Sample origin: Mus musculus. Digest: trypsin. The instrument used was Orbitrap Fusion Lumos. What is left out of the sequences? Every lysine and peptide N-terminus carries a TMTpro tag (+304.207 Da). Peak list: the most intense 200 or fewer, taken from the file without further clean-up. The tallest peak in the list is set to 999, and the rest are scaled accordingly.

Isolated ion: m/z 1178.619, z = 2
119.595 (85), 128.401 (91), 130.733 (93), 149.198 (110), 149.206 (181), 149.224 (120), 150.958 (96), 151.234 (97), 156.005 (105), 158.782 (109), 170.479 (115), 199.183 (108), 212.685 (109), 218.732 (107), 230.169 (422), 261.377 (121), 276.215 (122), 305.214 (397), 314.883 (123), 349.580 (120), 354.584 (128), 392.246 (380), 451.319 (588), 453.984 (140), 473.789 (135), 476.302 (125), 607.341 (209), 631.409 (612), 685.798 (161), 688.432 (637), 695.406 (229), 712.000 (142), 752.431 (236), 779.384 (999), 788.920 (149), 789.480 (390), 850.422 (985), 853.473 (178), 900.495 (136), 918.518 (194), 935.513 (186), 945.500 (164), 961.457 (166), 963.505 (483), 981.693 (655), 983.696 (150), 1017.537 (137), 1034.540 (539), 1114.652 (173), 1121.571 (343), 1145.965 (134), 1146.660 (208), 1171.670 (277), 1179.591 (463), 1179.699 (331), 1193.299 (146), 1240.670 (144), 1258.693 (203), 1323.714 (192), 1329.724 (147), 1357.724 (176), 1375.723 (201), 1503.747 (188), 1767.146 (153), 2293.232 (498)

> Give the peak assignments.
451.319 y1 +K, 695.406 y3 +PM(+15.99), 752.431 y4 +G, 853.473 y5 +T, 392.246 b1 +S, 607.341 b3 +SQ, 779.384 b5 +GD, 850.422 b6 +A, 963.505 b7 +L, 1034.540 b8 +A, 1121.571 b9 +S, 1503.747 b13, 631.409 y3-CH4SO, 688.432 y4-CH4SO, 789.480 y5-CH4SO, 918.518 y6-CH4SO, 1171.670 y9-CH4SO, 1258.693 y10-CH4SO, 1329.724 y11-CH4SO, 1375.723 y11-H2O, 945.500 b7-H2O, 935.513 a7, 305.214 whole tag

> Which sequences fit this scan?
1. SSQGDALASGPVETGPM(+15.99)K [firm, 99%]